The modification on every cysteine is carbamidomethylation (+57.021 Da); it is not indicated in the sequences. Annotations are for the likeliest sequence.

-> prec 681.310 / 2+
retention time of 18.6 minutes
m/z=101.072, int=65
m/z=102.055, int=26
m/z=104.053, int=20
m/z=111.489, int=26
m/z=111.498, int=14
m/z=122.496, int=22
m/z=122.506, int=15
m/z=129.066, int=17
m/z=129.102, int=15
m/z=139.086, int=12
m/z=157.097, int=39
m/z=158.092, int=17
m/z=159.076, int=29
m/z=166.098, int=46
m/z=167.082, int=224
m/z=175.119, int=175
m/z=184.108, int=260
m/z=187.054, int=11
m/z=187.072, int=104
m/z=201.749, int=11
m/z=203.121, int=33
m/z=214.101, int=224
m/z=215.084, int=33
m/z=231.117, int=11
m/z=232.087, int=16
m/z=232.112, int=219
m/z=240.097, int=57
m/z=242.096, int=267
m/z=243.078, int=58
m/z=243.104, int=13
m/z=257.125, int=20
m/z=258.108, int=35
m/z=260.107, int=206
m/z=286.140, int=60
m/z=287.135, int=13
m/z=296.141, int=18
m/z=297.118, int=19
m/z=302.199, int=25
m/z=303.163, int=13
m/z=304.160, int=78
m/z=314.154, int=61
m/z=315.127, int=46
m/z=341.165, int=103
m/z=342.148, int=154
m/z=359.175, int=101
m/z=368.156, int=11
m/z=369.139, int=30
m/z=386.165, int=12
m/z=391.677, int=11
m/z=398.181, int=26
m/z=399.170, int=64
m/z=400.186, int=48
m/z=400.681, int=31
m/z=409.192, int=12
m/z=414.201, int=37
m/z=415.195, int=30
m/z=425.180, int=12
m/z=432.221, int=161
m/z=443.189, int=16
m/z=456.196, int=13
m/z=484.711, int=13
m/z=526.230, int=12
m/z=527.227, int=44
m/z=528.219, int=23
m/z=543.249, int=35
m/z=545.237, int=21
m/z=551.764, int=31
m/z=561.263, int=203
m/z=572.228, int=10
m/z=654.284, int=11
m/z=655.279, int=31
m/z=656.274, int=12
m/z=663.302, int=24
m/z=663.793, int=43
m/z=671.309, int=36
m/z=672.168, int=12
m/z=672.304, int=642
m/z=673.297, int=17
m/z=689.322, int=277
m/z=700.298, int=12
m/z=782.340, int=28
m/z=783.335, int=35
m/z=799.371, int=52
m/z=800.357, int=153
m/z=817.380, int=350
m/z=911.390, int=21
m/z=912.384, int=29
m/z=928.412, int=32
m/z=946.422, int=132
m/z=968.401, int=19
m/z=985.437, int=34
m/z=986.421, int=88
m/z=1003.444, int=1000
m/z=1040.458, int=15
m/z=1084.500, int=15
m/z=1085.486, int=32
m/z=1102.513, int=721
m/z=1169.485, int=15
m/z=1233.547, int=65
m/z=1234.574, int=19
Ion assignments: [(175.119, "y1"), (304.160, "y2"), (432.221, "y3"), (561.263, "y4"), (689.322, "y5"), (817.380, "y6"), (409.192, "y6++"), (946.422, "y7"), (1003.444, "y8"), (1102.513, "y9"), (551.764, "y9++"), (1233.547, "y10"), (260.107, "b2"), (359.175, "b3"), (545.237, "b5"), (673.297, "b6"), (158.092, "y1-NH3"), (287.135, "y2-NH3"), (415.195, "y3-NH3"), (543.249, "y4-H2O"), (671.309, "y5-H2O"), (799.371, "y6-H2O"), (800.357, "y6-NH3"), (400.186, "y6-H2O++"), (400.681, "y6-NH3++"), (928.412, "y7-H2O"), (985.437, "y8-H2O"), (986.421, "y8-NH3"), (1084.500, "y9-H2O"), (1085.486, "y9-NH3"), (242.096, "b2-H2O"), (243.078, "b2-NH3"), (341.165, "b3-H2O"), (342.148, "b3-NH3"), (399.170, "b4-NH3"), (527.227, "b5-H2O"), (656.274, "b6-NH3"), (912.384, "b8-H2O"), (1169.485, "b10-H2O"), (101.072, "a1"), (232.112, "a2"), (672.304, "precursor-H2O++"), (129.102, "int. VG-CO"), (157.097, "int. VG"), (159.076, "int. GE-CO"), (187.072, "int. GE"), (203.121, "int. MV-CO"), (231.117, "int. MV"), (240.097, "int. EQ-H2O"), (257.125, "int. QQ"), (258.108, "int. EQ"), (286.140, "int. VGE"), (297.118, "int. GEQ-H2O"), (315.127, "int. GEQ"), (368.156, "int. EQQ-H2O"), (386.165, "int. EQQ"), (414.201, "int. VGEQ"), (443.189, "int. GEQQ"), (102.055, "immonium E"), (104.053, "immonium M")]
ID: QMVGEQQEQER, probability 0.99
Modified residues: none | Molecular formula: C53H88N18O22S | Calculated mass: 1360.6041 Da | Intensity explained: 81% | Backbone bonds with an ion: 10 of 10 | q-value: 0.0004 | Neutral mass: 1360.605 Da | Order taken from the database: none

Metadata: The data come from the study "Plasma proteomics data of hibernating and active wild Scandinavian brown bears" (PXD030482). Source species: Ursus arctos arctos. EDTA plasma denatured with deoxycholate, reduced, alkylated, 50K MWCO filtration, permeate trypsin digested, StageTip desalted; nanoLC (C18, 60 min gradient) Q Exactive HF, data-dependent top-20 HCD, positive mode. Experimental condition: material: blood plasma (EDTA); extract: 50K MWCO filter permeate. Enzyme: trypsin. The measurements used Q Exactive HF as the mass spectrometer and HCD for fragmentation.